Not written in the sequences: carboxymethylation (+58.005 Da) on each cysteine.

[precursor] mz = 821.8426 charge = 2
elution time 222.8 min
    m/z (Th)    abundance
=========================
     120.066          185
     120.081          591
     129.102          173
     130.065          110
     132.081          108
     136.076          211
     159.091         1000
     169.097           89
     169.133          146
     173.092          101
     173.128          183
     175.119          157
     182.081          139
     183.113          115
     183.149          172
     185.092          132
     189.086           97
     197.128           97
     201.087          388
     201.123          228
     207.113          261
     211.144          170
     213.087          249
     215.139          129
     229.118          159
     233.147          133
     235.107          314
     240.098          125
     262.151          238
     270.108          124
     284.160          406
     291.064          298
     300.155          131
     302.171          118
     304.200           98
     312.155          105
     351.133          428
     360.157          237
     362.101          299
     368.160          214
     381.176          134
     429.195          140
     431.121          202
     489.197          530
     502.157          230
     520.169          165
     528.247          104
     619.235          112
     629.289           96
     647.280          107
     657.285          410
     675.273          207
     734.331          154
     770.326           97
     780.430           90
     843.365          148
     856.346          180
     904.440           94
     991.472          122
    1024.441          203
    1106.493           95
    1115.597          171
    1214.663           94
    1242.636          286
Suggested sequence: CEASAVPAPDFEWY
ID confidence: high
Next best: nothing close
Molecular formula: C75H99N15O25S | Monoisotopic mass: 1641.6657 Da | Cleavage: one end was not made by the enzyme | Residues whose order the peaks leave open: C1-E2, S4-A5, P7-A8, P9-E12
Assigned peaks: 182.081 -> y1; 368.160 -> y2; 856.346 -> y6; 1024.441 -> y8; 291.064 -> b2; 362.101 -> b3; 520.169 -> b5; 619.235 -> b6; 431.121 -> b4-18; 502.157 -> b5-18; 360.157 -> internal PDF; 381.176 -> internal PAPD; 489.197 -> internal PDFE; 528.247 -> internal PAPDF; 657.285 -> internal PAPDFE; 675.273 -> internal PDFEW; 120.081 -> imm F; 136.076 -> imm Y; 159.091 -> imm W

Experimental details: The study's record names Callithrix jacchus and Mus musculus. Postsynaptic density purified by differential and sucrose gradient centrifugation; reduction, carboxymethylation, desalting, trypsin digestion; nano-LC C18 250 min gradient on Q Exactive HF-X, positive mode, top-10 data-dependent acquisition, label-free quantification. Sample conditions: health: normal; time: adult; extract: postsynaptic density fraction. The peptides come from proteins digested with trypsin. MS2 spectra: HCD, acquired on Q Exactive HF-X.